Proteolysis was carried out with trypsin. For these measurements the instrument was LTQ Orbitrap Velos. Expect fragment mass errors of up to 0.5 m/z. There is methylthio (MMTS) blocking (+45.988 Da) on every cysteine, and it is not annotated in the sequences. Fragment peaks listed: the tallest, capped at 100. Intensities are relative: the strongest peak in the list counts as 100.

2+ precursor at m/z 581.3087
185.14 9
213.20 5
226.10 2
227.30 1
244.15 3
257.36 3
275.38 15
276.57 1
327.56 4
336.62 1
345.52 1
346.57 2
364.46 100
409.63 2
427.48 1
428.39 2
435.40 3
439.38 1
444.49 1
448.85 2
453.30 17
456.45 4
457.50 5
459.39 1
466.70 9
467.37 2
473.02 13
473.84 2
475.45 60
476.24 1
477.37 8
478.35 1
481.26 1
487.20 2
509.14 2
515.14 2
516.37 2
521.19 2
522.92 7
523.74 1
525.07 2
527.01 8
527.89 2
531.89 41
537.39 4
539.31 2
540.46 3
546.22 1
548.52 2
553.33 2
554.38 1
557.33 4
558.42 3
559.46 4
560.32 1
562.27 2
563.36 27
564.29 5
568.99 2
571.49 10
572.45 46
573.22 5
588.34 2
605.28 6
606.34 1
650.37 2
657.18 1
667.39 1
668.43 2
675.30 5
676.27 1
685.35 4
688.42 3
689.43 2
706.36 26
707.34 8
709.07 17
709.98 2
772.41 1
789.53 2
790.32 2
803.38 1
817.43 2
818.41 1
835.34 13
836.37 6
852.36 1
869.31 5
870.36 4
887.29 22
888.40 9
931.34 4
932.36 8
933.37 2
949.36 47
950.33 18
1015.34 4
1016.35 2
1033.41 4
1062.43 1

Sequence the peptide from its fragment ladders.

Precursor neutral mass is 1160.603 Da (m/z 581.3087, charge state 2+).

y-ion series, C-terminus onward, starting at 19.018 (water plus a proton):
y2 275.38: +256.36 = possibly K/Q + K/Q
y4 477.37: +201.99 = a gap (could be A + M, or D + S, or T + T, in either order)
y5 605.28: +127.91 = K/Q
y6 706.36: +101.08 = T
y7 835.34: +128.98 = E
y8 949.36: +114.02 = N
Interval from the last y ion to the full peptide (MH+): 212.25 = a gap (could be D + P, or L/I + V, in either order)

With a proton (1.007) as the starting point, the b ladder from the N-terminus reads:
b2 213.20: +212.19 = a gap (could be D + P, or L/I + V, in either order)
b? 557.33: +344.13 = a stretch that the mass alone does not identify
b? 685.35: +128.02 = K/Q
b? 887.29: +201.94 = a gap (could be A + M, or D + S, or T + T, in either order)
b? 1015.34: +128.05 = K/Q
What remains between the final b ion and the whole peptide (MH+, less water)? 128.26 = K/Q

Sequence with mass gaps: {212.19}NET(K/Q){201.94}(K/Q)(K/Q).

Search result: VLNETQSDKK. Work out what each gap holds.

The gap of 212.19 is VL, calculated 212.152.
The gap of 201.94 is SD, calculated 202.059.
Calculated mass 1160.604 Da; observed 1160.603 Da.

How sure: high
Peaks accounted for:
185.14	a2
213.20	b2
275.38	y2
475.45	y8^2
477.37	y4
478.35	y4+i
531.89	y9^2
557.33	b5
572.45	precursor-H2O^2
605.28	y5
606.34	y5+i
668.43	b6-NH3
685.35	b6
688.42	y6-H2O
706.36	y6
707.34	y6+i
817.43	y7-H2O
818.41	y7-H2O+i
835.34	y7
836.37	y7+i
869.31	b8-H2O
887.29	b8
888.40	b8+i
931.34	y8-H2O
932.36	y8-NH3
933.37	y8-NH3+i
949.36	y8
950.33	y8+i
1015.34	b9
1016.35	b9+i